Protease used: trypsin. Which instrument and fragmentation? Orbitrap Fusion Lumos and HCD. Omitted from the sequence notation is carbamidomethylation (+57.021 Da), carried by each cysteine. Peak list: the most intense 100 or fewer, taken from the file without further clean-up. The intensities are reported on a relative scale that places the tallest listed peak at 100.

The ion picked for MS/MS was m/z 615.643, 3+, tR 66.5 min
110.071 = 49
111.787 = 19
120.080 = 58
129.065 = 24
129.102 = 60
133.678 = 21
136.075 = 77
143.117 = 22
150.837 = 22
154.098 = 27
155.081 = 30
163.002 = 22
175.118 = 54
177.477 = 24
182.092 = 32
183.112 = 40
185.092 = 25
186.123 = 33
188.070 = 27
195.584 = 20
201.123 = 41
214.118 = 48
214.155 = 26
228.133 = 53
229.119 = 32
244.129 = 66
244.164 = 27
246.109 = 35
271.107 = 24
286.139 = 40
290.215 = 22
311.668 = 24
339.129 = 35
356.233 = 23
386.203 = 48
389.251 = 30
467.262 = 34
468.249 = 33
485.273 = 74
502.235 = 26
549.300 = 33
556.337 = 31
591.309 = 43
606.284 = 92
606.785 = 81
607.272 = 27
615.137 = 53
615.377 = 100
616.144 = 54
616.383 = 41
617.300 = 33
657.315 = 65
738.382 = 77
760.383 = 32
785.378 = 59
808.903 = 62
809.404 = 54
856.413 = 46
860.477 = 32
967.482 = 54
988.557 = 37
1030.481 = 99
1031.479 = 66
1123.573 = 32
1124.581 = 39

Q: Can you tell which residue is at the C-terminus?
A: Residue: arginine (R).

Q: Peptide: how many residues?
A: The peptide has 17 residues.

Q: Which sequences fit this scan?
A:
- LDPSATHGVTQFSDLTR 99%

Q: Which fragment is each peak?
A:
- y6+, 738.382
- y4-NH3++, 244.129
- y15++, 808.903
- b15++, 785.378
- F immonium, 120.080
- y1+, 175.118
- y8+, 967.482
- y15++ M+1, 809.404
- H immonium, 110.071
- GVTQ internal, 386.203
- y5+, 591.309
- a2+, 201.123
- y10+ M+1, 1124.581
- y3-H2O++, 186.123
- y10+, 1123.573
- b2+, 229.119
- y14++, 760.383
- y3+, 389.251

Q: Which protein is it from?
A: Cysteine protease RD19A (RD19A, P43296), residues 88 to 104 (shared; other genes: 1).